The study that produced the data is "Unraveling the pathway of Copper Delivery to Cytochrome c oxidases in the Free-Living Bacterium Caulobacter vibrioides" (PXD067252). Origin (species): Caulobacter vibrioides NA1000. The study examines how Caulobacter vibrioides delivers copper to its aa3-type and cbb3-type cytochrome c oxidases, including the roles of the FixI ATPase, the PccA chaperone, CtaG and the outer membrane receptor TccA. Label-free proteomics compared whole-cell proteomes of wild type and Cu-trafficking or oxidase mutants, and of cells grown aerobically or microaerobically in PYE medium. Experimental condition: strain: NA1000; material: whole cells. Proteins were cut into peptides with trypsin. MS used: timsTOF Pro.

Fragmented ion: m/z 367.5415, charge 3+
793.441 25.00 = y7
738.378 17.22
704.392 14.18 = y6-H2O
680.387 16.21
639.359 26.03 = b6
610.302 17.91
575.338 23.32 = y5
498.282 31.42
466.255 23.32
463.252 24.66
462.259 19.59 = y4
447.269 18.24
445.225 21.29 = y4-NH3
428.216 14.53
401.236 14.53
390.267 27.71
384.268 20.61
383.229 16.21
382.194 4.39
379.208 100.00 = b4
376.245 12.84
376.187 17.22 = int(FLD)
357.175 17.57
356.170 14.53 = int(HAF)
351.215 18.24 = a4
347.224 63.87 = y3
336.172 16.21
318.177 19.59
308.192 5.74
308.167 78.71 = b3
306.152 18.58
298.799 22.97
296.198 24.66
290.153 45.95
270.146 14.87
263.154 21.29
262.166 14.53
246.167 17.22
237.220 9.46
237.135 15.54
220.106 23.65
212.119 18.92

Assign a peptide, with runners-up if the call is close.
AVHAFLDSLK, 99%

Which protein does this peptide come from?
Cystathionine beta-lyase (CCNA_01491, A0A0H3C825), residues 313 to 322.

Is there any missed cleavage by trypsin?
It has none.

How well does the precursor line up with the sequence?
The expected m/z is 367.5415, making the error +0.1 ppm.

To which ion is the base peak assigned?
m/z 379.208: b4, the first 4 residues (AVHA), charge 1+.